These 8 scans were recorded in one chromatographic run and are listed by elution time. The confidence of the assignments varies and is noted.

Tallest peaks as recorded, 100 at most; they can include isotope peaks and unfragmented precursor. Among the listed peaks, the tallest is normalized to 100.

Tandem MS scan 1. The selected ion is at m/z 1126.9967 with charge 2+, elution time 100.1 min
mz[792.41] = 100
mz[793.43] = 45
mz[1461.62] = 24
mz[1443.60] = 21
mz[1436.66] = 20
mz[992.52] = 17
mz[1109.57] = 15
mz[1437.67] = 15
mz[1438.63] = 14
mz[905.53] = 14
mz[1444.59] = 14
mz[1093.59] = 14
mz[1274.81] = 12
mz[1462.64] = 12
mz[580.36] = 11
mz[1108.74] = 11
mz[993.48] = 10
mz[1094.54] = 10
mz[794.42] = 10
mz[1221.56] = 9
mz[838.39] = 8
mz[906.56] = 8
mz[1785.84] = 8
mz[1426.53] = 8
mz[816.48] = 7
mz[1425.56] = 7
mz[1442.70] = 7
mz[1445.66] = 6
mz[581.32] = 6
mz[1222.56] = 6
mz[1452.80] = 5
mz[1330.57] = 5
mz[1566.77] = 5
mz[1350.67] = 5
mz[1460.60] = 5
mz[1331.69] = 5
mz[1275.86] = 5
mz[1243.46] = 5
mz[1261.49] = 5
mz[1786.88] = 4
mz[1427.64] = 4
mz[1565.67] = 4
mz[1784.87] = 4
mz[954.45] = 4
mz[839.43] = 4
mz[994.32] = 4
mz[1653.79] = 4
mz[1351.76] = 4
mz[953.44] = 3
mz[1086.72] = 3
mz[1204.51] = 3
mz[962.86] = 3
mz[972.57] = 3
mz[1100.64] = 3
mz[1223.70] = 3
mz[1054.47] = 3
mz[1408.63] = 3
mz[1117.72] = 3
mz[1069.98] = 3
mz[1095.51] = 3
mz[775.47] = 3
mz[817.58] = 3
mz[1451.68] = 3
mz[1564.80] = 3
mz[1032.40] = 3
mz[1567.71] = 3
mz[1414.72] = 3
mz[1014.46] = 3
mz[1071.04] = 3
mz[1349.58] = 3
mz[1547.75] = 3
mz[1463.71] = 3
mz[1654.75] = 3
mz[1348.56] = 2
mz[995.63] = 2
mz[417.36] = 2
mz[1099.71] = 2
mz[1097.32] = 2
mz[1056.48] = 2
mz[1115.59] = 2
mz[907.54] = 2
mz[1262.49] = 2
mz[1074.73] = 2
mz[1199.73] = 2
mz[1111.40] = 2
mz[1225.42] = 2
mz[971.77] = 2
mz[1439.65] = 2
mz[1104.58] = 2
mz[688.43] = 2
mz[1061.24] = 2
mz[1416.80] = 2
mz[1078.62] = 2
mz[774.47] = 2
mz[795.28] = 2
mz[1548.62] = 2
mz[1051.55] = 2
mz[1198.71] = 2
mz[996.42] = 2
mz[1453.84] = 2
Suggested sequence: FYSSN[Deamidated]SDTEQTSLPDYIER - 75%; another sequence or form - 25%
What each peak is:
792.41	y6
793.43	y6 iso1
1461.62	b13
1443.60	b13-H2O
992.52	y8
905.53	y7
1093.59	y9
1462.64	b13 iso1
580.36	y4
993.48	y8 iso1
1094.54	y9 iso1
1221.56	y10
906.56	y7 iso1
581.32	y4 iso1
1222.56	y10 iso1
1330.57	b12-H2O
1566.77	y13
1350.67	y11
1331.69	b12-H2O iso1
1243.46	b11-H2O
1261.49	b11
1653.79	y14
1351.76	y11 iso1
1451.68	y12
1032.40	b9
1567.71	y13 iso1
1014.46	b9-H2O
1654.75	y14 iso1
1348.56	b12
417.36	y3
1262.49	b11 iso1

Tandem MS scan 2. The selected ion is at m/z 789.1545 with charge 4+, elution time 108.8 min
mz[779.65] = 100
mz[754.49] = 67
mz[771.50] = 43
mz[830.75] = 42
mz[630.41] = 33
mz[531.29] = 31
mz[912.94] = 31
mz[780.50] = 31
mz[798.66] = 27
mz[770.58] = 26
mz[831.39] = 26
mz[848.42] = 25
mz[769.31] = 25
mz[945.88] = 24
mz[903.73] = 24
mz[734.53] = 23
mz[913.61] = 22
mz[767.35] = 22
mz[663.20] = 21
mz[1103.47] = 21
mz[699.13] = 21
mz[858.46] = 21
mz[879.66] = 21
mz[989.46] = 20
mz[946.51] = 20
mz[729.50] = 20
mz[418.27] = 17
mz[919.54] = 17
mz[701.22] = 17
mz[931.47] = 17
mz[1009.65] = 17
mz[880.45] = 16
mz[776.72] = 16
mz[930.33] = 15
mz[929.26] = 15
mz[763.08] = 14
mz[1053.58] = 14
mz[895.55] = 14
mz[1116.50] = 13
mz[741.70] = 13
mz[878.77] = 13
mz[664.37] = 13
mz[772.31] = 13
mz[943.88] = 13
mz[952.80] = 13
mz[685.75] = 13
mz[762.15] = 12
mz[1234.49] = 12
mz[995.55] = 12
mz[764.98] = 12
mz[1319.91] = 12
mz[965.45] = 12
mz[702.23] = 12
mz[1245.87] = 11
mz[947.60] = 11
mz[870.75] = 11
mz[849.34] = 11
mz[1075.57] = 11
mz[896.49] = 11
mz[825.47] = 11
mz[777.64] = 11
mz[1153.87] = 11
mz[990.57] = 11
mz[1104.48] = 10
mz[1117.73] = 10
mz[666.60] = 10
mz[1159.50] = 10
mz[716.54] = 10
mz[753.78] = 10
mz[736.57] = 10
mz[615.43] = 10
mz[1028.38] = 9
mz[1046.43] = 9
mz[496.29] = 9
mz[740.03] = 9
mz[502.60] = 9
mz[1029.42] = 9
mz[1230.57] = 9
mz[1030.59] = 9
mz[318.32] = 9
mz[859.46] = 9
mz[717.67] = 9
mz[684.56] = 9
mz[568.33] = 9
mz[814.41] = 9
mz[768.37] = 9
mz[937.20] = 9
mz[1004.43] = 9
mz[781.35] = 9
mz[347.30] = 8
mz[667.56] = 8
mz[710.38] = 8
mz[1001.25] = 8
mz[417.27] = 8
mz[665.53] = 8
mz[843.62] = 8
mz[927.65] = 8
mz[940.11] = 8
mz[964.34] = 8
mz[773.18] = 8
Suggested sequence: LASHIPTGQVMNFAQPIGNEQANAFVVGNK with an M+1 precursor - 85%; another sequence or form - 15%
PTMs: none; Monoisotopic mass: 3151.5873 Da; Residues whose order the peaks leave open: L1-V10, F13-A14, P16-I17, G18-E20, N23-A24, F25-V26, G28-K30
What each peak is:
779.65	y15^2+
798.66	b15^2+
848.42	y8
903.73	b17^2+
734.53	y7 or b14^2+
663.20	y6
919.54	y9
1009.65	y19^2+
1053.58	b20^2+
952.80	y18^2+
1245.87	b24^2+
849.34	y8 iso1
318.32	y3
568.33	b11^2+
1004.43	b10
417.27	y4
843.62	y16^2+

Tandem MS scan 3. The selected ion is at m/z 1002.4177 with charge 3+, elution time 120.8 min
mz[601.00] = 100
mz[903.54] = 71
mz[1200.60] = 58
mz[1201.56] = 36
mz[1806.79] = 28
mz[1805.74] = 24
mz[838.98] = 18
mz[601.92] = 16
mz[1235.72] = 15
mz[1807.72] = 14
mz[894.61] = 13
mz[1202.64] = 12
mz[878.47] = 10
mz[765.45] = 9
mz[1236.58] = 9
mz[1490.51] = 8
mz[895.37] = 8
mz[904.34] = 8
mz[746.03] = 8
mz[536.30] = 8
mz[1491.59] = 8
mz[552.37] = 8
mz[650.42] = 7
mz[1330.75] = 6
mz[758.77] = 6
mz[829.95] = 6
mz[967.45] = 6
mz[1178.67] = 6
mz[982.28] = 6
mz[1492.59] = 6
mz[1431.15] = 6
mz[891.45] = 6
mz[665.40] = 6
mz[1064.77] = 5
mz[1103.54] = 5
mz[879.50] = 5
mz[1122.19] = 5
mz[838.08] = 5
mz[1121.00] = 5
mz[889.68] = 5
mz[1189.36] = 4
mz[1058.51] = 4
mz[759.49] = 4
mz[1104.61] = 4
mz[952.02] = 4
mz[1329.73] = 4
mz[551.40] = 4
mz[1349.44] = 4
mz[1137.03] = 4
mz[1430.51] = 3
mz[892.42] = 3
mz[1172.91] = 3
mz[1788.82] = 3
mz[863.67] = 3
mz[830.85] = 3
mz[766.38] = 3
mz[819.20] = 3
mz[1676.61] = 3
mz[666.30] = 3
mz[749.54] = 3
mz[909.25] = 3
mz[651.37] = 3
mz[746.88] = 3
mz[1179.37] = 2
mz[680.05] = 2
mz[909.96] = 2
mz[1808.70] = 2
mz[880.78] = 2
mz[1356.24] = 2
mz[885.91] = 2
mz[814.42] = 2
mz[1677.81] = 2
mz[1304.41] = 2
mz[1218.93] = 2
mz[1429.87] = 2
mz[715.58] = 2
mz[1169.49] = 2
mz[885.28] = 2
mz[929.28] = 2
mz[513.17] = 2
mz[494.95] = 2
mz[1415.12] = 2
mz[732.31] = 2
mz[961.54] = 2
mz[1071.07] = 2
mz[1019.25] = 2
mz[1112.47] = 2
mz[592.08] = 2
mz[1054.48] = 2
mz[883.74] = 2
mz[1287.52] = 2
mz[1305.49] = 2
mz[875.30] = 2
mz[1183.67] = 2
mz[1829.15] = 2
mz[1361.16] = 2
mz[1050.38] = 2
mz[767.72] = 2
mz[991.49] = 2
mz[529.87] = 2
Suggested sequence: [Carbamidomethyl]-KPDDWDDEMDGEWEPPQIDNPEYK - 40%; KPD[Carbamidomethyl]DWDDEMDGEWEPPQIDNPEYK - 10%; KPDD[Carbamidomethyl]WDDEMDGEWEPPQIDNPEYK - 10%; K[Carbamidomethyl]PDDWDDEMDGEWEPPQIDNPEYK - 10%; another sequence or form - 30%
What each peak is under the best match:
601.00	y10^2+
903.54	b14^2+
1200.60	y10
1201.56	y10 iso1
1806.79	b14 iso1
1805.74	b14
838.98	b13^2+
1235.72	b20^2+
894.61	b14-H2O^2+
878.47	y7
765.45	y6
1490.51	b12
536.30	y4
1491.59	b12 iso1
650.42	y5
1178.67	b19^2+
665.40	y11^2+
1103.54	y9
879.50	y7 iso1
1121.00	b18^2+
1058.51	b8
1104.61	y9 iso1
952.02	b15^2+
1329.73	y11
766.38	y6 iso1
1676.61	b13
651.37	y5 iso1
814.42	b6
1677.81	b13 iso1
1304.41	b10
513.17	b4
1305.49	b10 iso1

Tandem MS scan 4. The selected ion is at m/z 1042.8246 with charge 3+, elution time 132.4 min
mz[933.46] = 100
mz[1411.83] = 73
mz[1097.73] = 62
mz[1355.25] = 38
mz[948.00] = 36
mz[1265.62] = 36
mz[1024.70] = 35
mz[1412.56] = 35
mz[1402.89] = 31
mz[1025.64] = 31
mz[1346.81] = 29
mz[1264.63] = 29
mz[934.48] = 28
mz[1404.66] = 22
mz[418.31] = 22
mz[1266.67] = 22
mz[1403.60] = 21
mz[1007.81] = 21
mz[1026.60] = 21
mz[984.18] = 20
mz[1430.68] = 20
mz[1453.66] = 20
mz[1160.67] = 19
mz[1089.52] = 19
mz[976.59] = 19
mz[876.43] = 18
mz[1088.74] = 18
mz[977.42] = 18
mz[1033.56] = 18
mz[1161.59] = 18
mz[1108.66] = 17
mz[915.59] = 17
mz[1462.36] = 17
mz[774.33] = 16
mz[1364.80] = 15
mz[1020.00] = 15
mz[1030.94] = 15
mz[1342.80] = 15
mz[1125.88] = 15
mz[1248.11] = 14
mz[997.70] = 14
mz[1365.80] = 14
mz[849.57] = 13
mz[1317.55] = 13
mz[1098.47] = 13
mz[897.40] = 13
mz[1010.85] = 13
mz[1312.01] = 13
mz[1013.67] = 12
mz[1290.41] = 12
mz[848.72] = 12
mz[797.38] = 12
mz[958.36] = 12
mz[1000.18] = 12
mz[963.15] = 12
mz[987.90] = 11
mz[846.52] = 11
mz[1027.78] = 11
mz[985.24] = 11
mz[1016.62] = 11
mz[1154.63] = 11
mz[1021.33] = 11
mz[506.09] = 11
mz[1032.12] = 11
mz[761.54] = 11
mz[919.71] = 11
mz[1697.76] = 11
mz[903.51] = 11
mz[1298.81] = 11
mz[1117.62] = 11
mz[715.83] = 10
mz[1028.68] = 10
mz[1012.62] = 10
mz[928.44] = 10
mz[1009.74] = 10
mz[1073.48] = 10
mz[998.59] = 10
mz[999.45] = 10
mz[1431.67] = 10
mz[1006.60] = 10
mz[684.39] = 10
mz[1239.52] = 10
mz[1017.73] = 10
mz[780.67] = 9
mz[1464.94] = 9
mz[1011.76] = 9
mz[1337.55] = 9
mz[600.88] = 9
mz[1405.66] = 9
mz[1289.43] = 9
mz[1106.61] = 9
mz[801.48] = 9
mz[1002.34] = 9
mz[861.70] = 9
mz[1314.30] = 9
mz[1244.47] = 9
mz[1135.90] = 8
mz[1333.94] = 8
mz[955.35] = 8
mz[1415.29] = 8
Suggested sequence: GVDGFHVQN[Deamidated]AQYLYEDENLGDETLITGK - 65%; GVDGFHVQ[Deamidated]NAQYLYEDENLGDETLITGK - 25%
What each peak is under the best match:
933.46	y9
1411.83	b25^2+
1097.73	b19^2+
1355.25	b24^2+
1402.89	b25-H2O^2+
934.48	y9 iso1
1404.66	y13
418.31	y4
984.18	b17^2+
1430.68	b13
1160.67	y11
876.43	y8
1161.59	y11 iso1
1462.36	b26^2+
1248.11	b22^2+
1317.55	b12
797.38	b14^2+
1154.63	b11
761.54	y7
919.71	b16^2+
1298.81	b23^2+
715.83	b13^2+
1431.67	b13 iso1
684.39	a7
1405.66	y13 iso1
955.35	b9

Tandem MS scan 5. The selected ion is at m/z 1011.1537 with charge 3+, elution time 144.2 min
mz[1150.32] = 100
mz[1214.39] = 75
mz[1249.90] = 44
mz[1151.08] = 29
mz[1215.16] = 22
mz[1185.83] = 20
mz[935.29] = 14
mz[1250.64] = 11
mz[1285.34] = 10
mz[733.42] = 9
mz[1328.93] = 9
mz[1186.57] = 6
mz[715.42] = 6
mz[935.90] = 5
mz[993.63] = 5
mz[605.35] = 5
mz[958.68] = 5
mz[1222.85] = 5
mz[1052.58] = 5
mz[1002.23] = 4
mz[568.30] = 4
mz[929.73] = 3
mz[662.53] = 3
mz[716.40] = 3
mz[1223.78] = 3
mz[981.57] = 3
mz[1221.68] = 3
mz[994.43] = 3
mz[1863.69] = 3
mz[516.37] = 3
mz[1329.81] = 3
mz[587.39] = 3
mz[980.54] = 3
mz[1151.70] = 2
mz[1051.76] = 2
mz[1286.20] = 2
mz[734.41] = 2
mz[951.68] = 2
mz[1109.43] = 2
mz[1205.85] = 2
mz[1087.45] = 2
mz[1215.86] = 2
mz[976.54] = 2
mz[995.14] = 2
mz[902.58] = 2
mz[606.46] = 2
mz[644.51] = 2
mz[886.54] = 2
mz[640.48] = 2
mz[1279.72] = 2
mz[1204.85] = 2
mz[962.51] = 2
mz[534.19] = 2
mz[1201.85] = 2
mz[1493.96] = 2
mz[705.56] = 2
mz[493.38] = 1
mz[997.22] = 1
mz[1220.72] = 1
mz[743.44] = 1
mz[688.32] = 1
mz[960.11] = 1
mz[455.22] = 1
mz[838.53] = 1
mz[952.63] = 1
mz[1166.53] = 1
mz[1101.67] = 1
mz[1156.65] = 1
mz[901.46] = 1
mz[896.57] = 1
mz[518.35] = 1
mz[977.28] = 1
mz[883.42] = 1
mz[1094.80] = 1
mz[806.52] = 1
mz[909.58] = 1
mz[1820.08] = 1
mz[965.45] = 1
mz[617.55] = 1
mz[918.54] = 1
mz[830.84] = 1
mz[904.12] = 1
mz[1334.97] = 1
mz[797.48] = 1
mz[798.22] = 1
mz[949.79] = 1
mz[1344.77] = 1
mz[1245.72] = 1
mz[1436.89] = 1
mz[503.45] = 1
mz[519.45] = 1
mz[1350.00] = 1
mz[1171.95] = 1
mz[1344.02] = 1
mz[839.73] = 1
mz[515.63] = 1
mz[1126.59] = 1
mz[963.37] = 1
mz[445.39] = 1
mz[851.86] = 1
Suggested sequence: none found

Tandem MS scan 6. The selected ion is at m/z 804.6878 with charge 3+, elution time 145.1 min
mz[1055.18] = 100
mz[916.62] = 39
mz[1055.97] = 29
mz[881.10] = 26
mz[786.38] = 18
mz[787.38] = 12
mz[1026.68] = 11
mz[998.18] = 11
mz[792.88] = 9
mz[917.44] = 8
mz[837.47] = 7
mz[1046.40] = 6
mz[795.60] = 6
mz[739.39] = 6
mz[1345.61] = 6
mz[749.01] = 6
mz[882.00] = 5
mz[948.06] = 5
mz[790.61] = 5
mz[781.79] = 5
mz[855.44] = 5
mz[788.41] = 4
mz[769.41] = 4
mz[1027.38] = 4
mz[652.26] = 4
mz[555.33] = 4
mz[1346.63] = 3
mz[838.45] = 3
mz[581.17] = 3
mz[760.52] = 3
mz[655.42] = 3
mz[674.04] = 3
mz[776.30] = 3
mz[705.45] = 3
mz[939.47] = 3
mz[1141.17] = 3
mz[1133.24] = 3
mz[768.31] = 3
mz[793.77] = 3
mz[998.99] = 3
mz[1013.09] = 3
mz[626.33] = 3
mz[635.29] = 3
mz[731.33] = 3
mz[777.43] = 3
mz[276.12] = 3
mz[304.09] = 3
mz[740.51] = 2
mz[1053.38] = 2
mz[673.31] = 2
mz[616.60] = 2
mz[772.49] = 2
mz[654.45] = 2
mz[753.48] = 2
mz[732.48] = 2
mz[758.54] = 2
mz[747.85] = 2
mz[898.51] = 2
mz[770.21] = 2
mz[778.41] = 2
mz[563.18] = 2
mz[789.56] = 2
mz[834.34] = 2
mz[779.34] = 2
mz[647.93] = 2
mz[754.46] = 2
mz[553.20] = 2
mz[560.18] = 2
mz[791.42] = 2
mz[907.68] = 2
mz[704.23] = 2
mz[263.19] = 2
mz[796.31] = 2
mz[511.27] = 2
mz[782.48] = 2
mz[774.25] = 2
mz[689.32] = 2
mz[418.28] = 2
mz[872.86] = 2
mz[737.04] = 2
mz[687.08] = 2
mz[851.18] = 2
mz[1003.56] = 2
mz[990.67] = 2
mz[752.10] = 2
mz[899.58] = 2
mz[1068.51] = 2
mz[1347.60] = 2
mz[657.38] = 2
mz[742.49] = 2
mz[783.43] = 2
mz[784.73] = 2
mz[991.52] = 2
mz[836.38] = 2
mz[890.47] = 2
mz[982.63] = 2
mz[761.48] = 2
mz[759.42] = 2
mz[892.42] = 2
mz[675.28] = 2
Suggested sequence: [Carbamidomethyl]-DMGGYAYTSDFTHAVIDNLQH - 60%; DM[Carbamidomethyl]GGYAYTSDFTHAVIDNLQH - 5%; D[Carbamidomethyl]MGGYAYTSDFTHAVIDNLQH - 5%; another sequence or form - 30%
What each peak is under the best match:
1055.18	y19^2+
916.62	y16^2+
881.10	y15^2+
1026.68	y18^2+
998.18	y17^2+
837.47	b15^2+
739.39	y6
749.01	y13^2+
652.26	b6
581.17	b5
705.45	y12^2+
626.33	y5
276.12	a2
304.09	b2
740.51	y6 iso1
563.18	b5-H2O
647.93	y11^2+

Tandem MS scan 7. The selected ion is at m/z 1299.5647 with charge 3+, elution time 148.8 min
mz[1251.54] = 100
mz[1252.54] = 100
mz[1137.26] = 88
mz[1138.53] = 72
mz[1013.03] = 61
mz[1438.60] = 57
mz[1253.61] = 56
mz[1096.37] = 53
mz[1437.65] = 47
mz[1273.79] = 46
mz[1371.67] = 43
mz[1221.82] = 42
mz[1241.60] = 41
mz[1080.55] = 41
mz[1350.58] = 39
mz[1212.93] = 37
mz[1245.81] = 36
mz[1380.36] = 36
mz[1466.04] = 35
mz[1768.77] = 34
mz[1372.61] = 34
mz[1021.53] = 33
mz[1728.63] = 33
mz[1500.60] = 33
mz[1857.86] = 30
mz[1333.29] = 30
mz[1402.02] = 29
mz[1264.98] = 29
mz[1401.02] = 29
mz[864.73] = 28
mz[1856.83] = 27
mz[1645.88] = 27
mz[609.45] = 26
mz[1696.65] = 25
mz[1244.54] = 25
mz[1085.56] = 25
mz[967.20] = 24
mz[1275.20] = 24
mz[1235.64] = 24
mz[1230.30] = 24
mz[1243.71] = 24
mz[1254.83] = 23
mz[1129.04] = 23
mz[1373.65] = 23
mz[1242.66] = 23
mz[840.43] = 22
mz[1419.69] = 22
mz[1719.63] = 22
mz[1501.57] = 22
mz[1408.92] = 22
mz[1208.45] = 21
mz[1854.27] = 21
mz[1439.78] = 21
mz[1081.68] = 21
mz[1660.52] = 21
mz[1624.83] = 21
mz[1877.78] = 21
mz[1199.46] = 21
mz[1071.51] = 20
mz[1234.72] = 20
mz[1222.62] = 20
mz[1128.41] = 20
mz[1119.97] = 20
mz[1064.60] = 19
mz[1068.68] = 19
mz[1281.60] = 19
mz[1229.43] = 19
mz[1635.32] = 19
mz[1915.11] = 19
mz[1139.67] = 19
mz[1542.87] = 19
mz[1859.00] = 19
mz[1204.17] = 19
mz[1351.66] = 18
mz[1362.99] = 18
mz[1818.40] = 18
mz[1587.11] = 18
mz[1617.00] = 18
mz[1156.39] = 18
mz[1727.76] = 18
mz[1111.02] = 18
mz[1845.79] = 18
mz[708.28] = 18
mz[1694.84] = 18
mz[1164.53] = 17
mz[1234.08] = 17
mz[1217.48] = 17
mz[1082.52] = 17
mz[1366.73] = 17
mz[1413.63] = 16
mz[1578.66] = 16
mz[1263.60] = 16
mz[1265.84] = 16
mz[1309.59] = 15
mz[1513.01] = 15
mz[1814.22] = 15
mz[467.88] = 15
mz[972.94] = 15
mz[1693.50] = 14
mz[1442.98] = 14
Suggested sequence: HNPTEEMQEFQENLEGETEGESVN[Deamidated]GPNEMTFTLK - 70%; HNPTEEMQEFQENLEGETEGESVNGPN[Deamidated]EMTFTLK - 20%
What each peak is under the best match:
1252.54	y11
1137.26	b19^2+
1013.03	b17-H2O^2+
1438.60	y13
1253.61	y11 iso1
1096.37	b9
1273.79	b22^2+
1371.67	b11 or b24-H2O^2+
1080.55	y9
1380.36	b24^2+
1466.04	y26^2+
1768.77	b31^2+
1500.60	b12
1857.86	b15 iso1
1856.83	b15
609.45	y5
1085.56	y20^2+
1230.30	b21^2+
1501.57	b12 iso1
1439.78	y13 iso1
1081.68	y9 iso1
1624.83	y15
1199.46	y22^2+
1351.66	y12
1156.39	b20-H2O^2+
1727.76	b14
708.28	b6
1263.60	y23^2+

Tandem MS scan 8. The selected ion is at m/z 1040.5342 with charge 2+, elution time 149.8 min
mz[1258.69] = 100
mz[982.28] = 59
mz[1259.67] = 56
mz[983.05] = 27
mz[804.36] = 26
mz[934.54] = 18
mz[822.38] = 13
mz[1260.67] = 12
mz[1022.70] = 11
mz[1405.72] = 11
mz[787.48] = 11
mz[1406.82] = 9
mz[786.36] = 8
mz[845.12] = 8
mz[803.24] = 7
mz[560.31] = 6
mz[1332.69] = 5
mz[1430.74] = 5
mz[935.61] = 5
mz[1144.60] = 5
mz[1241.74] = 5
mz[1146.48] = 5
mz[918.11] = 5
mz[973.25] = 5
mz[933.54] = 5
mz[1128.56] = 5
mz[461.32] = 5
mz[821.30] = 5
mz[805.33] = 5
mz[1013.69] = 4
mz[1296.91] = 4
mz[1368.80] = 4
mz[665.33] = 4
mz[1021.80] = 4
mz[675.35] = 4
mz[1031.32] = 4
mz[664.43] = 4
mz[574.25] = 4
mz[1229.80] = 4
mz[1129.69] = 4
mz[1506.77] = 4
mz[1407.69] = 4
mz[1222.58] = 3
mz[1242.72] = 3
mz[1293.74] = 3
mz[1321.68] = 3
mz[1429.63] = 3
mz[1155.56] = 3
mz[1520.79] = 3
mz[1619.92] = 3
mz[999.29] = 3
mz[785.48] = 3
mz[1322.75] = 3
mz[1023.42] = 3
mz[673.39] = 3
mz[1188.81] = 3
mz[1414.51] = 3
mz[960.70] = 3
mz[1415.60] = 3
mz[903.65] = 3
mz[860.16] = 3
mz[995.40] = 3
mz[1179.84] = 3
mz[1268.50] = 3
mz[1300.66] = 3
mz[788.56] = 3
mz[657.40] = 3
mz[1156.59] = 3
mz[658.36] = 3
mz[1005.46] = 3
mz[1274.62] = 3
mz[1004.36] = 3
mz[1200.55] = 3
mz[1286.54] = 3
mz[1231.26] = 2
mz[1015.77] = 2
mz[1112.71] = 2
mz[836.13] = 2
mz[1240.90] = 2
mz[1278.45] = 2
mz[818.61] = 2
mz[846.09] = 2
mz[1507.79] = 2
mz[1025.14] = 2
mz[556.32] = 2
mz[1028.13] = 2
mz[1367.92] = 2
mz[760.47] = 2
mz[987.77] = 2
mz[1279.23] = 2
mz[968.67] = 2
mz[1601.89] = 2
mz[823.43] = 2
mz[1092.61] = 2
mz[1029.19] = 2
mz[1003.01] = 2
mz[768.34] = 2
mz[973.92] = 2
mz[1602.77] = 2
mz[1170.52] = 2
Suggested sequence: TLEDN[Deamidated]TFPQVFNIVNTVK - 98%
PTMs: deamidation on N5; Monoisotopic mass: 2079.0524 Da; Residues whose order the peaks leave open: T1-N5, P8-V10, N15-K18
What each peak is:
1258.69	y11
1259.67	y11 iso1
804.36	b7-H2O
934.54	y8
822.38	b7
1405.72	y12
787.48	y7
1406.82	y12 iso1
560.31	y5
935.61	y8 iso1
1144.60	y10-NH3
1146.48	b10
1128.56	b10-H2O
461.32	y4
675.35	b6
574.25	b5
1129.69	b10-H2O iso1
1506.77	y13
1520.79	b13
1619.92	b14
673.39	y6
788.56	y7 iso1
1507.79	y13 iso1
823.43	b7 iso1

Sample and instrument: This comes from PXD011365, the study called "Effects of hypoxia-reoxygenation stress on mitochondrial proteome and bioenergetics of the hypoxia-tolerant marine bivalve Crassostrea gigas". Sample: Magallana gigas. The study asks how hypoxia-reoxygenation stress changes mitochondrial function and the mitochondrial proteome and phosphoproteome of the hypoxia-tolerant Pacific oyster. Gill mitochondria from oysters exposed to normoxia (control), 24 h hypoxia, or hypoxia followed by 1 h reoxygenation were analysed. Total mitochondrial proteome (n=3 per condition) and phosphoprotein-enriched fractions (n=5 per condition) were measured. Sample details: material: gill mitochondria; extract: phosphoprotein-enriched mitochondrial proteins. Proteins were digested with trypsin. Peptide fragmentation: CID. Expect fragment mass errors of up to 0.5 m/z.